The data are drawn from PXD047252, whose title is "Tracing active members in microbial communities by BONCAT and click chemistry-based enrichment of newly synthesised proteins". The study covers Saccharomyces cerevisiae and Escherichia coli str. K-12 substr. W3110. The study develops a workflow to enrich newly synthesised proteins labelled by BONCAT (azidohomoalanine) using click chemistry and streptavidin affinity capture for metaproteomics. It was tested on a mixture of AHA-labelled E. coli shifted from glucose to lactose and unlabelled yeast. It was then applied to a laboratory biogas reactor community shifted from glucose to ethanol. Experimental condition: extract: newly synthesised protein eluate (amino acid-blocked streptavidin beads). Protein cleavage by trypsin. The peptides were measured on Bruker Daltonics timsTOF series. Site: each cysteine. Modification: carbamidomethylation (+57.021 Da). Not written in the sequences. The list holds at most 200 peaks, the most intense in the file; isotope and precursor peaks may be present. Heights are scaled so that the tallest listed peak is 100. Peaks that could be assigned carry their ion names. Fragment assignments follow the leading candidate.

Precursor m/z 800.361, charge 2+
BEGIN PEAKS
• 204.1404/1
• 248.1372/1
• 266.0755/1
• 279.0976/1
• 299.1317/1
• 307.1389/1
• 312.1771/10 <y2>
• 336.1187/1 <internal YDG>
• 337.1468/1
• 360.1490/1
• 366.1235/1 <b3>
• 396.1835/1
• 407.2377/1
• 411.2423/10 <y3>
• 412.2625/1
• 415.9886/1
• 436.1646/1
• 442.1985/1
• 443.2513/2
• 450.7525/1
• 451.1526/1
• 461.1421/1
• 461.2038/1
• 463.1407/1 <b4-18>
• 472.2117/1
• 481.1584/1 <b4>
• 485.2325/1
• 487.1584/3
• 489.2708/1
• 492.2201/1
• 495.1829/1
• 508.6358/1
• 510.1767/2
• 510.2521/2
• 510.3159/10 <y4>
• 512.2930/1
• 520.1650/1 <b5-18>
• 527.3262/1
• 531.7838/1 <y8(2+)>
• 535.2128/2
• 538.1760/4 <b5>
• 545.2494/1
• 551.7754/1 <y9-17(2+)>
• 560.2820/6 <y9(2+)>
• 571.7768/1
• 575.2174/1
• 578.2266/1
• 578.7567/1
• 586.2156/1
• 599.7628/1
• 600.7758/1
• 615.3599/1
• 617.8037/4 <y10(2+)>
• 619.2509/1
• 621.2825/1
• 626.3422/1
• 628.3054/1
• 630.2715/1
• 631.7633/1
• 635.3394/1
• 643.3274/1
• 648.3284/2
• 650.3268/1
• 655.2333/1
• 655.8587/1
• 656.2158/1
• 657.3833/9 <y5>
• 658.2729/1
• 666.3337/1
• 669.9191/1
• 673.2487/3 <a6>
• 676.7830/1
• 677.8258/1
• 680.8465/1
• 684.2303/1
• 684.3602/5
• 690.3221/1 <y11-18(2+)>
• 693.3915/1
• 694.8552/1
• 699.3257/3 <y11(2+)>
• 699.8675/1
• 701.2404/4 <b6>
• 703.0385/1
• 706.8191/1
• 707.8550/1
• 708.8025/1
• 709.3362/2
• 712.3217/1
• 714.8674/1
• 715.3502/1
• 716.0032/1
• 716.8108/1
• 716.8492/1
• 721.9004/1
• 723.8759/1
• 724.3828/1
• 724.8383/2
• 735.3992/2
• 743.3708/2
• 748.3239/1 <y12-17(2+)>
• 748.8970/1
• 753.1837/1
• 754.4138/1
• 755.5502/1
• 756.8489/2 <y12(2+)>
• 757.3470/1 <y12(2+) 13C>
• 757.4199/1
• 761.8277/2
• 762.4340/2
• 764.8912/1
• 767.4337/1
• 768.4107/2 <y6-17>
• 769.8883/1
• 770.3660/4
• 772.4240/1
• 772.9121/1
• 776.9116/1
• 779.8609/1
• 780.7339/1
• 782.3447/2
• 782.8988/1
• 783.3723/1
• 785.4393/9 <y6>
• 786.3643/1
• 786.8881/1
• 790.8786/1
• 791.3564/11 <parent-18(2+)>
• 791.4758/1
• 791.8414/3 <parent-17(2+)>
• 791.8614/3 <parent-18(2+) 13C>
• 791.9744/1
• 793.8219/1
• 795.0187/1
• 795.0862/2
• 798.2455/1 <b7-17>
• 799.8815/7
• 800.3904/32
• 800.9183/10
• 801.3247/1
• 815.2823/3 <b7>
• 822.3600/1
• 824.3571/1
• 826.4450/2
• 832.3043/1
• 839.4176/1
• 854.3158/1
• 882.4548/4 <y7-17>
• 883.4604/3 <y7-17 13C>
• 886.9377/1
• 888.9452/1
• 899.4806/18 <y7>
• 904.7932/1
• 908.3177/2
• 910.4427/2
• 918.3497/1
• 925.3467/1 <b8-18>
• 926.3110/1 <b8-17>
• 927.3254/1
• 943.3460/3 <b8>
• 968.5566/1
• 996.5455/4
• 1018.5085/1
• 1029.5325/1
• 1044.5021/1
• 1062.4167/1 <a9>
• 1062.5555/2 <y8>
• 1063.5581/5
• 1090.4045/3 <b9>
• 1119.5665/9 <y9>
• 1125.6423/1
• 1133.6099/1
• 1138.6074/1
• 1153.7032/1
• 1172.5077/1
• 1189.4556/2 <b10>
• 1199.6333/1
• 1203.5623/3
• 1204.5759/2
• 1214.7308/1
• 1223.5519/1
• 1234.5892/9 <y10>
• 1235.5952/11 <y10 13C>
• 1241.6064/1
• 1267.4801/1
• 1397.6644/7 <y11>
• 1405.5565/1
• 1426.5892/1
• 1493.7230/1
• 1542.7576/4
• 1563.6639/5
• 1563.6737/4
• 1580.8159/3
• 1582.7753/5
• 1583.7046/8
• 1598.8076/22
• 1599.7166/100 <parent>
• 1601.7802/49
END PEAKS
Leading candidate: SDYDGYNQFVVHR
Estimated confidence: firm
Elemental formula: C71H98N20O23 | Calculated monoisotopic mass: 1598.7114 Da | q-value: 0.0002 | Species: Escherichia coli | Cleavage: one end was not made by the enzyme